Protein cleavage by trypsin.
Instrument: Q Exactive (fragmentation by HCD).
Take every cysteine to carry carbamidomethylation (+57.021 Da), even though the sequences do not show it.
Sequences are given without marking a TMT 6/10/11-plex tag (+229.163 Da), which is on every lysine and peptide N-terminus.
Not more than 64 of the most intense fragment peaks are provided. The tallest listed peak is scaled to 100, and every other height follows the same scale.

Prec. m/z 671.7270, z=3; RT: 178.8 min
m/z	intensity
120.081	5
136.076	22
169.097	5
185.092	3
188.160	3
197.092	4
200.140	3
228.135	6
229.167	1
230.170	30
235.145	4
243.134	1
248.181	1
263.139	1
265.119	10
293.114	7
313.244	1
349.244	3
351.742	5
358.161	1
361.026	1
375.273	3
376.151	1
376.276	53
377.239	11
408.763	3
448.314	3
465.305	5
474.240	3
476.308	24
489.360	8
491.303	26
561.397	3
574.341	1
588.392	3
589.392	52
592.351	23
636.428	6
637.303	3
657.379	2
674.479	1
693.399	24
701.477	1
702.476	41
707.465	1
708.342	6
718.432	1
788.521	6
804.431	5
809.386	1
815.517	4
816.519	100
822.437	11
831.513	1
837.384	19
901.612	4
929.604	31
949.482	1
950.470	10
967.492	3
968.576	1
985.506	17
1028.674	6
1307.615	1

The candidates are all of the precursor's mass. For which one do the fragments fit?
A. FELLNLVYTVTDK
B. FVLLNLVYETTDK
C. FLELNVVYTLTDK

B (FVLLNLVYETTDK). For the b and y ions, the match counts are 4 for A, 13 for B and 4 for C.

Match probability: 0.99
Assigned peaks:
120.081,immonium F
136.076,immonium Y
200.140,internal LN-CO
228.135,internal LN
230.170,intact tag
235.145,internal VY-CO
263.139,internal VY
265.119,internal YE-CO
293.114,internal YE
349.244,a1
376.276,y1
377.239,b1
448.314,a2
476.308,b2
491.303,y2
561.397,a3
574.341,y3-H2O
589.392,b3
592.351,y3
674.479,a4
693.399,y4
702.476,b4
788.521,a5
804.431,y5-H2O
816.519,b5
822.437,y5
901.612,a6
929.604,b6
967.492,y6-H2O
985.506,y6
1028.674,b7